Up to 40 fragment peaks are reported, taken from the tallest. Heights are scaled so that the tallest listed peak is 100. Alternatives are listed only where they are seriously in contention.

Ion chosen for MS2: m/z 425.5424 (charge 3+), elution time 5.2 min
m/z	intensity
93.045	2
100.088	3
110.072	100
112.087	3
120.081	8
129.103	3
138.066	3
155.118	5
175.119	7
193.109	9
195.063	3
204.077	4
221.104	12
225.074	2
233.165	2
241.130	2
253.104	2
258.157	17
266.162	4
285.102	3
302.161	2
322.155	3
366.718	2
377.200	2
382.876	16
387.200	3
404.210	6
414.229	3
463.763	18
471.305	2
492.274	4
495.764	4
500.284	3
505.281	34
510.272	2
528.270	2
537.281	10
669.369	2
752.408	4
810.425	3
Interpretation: HM(+15.99)VGNRIEM(+15.99)R - high
Mods: oxidation on M2 and oxidation on M9
Formula: C50H87N19O16S2
Precursor mass error: +2.7 ppm
Taxon: Nitrospira moscoviensis
Residues whose order the peaks leave open: H1-M2, V3-G4, N5-E8
Peaks accounted for: y1 +R = 175.119, y2 +M(+15.99) = 322.155, y8^2 = 495.764, b2 +HM(+15.99) = 285.102, b4^2 +VG = 221.104, y2-CH4SO = 258.157, y3-CH4SO = 387.200, y4-CH4SO = 500.284, y8-CH4SO^2 = 463.763, p-CH4SO^3 = 404.210, imm(H) = 110.072, imm(R-NH3) = 112.087

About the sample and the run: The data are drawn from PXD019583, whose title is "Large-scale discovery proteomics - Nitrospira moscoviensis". The specimen is from Nitrospira moscoviensis. Sample details: strain: M-1; genome: NZ_CP011801.1; material: cells; medium: NOB mineral salts medium with nitrite; setting: membrane bioreactor, steady state; extract: membrane protein fraction (DDM solubilised). The enzyme used for digestion was trypsin. Analysis was carried out on Q Exactive.